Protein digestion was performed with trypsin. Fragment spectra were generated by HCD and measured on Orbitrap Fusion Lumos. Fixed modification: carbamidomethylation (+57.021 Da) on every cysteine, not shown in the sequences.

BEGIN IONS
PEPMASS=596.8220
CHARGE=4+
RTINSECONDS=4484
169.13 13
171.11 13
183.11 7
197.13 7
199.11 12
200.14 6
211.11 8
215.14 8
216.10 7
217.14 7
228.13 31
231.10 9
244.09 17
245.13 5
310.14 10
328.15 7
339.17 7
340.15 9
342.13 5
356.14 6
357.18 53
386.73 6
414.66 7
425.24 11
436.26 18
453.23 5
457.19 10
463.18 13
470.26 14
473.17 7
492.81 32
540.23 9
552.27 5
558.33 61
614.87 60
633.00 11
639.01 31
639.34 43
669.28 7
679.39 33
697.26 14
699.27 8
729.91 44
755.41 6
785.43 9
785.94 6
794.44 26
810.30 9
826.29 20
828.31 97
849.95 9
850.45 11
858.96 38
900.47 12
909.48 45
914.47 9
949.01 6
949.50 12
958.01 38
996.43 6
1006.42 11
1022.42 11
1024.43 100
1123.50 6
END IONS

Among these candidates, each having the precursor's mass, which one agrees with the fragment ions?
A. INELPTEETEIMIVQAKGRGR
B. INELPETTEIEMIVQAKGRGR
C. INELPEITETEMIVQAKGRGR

A

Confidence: secure
Fragment matches: y7^2 = 386.73 | y8^2 = 436.26 | y9^2 = 492.81 | y10^2 = 558.33 | y11^2 = 614.87 | y12^2 = 679.39 | y13^2 = 729.91 | y14^2 = 794.44 | y15^2 = 858.96 | y16^2 = 909.48 | y17^2 = 958.01 | y17^3 = 639.01 | b2 = 228.13 | b3 = 357.18 | b4 = 470.26 | y14-H2O^2 = 785.43 | y15-H2O^2 = 849.95 | y15-NH3^2 = 850.45 | y16-H2O^2 = 900.47 | y17-H2O^2 = 949.01 | y17-NH3^2 = 949.50 | b2-NH3 = 211.11 | b3-H2O = 339.17 | b3-NH3 = 340.15 | b4-NH3 = 453.23 | a2 = 200.14 | int PT-CO = 171.11 | int PT = 199.11 | int NE-CO = 216.10 | int IM-CO = 217.14 | int TE = 231.10 | int NE = 244.09 | int IM = 245.13 | int PTE-H2O = 310.14 | int PTE = 328.15 | int PTEE = 457.19 | y17^3 M+1 = 639.34